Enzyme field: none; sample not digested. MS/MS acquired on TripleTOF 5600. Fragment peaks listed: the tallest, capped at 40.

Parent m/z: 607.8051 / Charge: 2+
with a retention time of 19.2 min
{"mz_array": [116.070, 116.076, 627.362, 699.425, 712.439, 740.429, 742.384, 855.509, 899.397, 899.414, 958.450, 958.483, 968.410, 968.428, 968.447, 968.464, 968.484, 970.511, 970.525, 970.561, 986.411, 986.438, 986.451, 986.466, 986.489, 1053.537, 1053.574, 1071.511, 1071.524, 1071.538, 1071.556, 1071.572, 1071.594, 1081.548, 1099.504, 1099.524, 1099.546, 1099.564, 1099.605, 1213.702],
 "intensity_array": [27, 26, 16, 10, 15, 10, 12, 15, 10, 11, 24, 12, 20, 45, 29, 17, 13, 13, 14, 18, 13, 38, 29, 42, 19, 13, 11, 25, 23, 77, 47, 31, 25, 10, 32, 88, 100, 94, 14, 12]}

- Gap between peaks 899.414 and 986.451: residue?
  For a gap of 87.037, the match is serine (S), with residue mass 87.032.

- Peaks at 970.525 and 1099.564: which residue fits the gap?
  The spacing comes out at 129.039. That corresponds to glutamate (E), residue mass 129.043.

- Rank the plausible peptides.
  DEDGVVRGASIP (99%)

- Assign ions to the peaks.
  - y1, 116.070
- y7, 699.425
- y9, 855.509
- b9, 899.414
- a10, 958.450
- b10-H2O, 968.447
- y10, 970.525
- b10, 986.451
- a11, 1071.538
- b11-H2O, 1081.548
- b11, 1099.546
- y11, 1099.564